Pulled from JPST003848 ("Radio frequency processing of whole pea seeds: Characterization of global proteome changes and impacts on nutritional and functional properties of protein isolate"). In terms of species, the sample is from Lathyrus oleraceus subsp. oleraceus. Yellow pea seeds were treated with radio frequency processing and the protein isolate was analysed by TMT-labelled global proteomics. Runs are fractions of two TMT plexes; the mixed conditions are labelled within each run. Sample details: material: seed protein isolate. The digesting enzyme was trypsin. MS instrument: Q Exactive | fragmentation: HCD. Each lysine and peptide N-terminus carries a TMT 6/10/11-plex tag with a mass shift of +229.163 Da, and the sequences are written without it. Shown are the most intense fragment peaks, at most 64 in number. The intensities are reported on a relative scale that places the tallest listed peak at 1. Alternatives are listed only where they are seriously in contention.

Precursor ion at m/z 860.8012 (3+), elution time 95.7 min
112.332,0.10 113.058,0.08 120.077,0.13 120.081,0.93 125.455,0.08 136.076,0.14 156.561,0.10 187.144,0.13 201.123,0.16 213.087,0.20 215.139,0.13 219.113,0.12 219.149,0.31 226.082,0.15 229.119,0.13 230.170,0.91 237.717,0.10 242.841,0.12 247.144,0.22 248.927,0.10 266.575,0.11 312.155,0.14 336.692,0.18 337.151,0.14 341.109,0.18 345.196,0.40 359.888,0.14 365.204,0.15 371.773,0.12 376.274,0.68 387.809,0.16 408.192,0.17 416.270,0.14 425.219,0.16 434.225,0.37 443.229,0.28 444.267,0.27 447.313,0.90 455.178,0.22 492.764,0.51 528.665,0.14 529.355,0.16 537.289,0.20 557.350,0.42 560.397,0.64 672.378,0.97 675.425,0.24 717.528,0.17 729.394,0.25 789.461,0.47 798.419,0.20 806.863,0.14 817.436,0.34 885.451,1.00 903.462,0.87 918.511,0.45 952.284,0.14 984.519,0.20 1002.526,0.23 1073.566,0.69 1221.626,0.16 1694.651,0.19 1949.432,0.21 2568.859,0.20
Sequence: DVLDGSSVAFVETLENDLAK
Confidence in the match: confident, 99%
Modified residues: only the fixed ones; Bond coverage: 14 of 19; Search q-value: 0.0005; Source protein: 2,3-bisphosphoglycerate-independent phosphoglycerate mutase (KIW84_033850, A0A9D5B3P8); Residues: 171-190; Observed mass: 2579.382 Da; Order not fixed by the main ion series: F10-L14
Assigned peaks:
376.274 → y1
447.313 → y2
560.397 → y3
675.425 → y4
789.461 → y5
918.511 → y6
345.196 → b1
444.267 → b2
557.350 → b3
672.378 → b4
729.394 → b5
903.462 → b7
1002.526 → b8
1073.566 → b9
798.419 → b6-H2O
885.451 → b7-H2O
984.519 → b8-H2O
416.270 → a2
529.355 → a3
187.144 → int TL-CO
201.123 → int LD-CO
215.139 → int TL
219.113 → int AF
219.149 → int FV-CO
229.119 → int LD
247.144 → int FV
120.081 → immonium F
230.170 → intact tag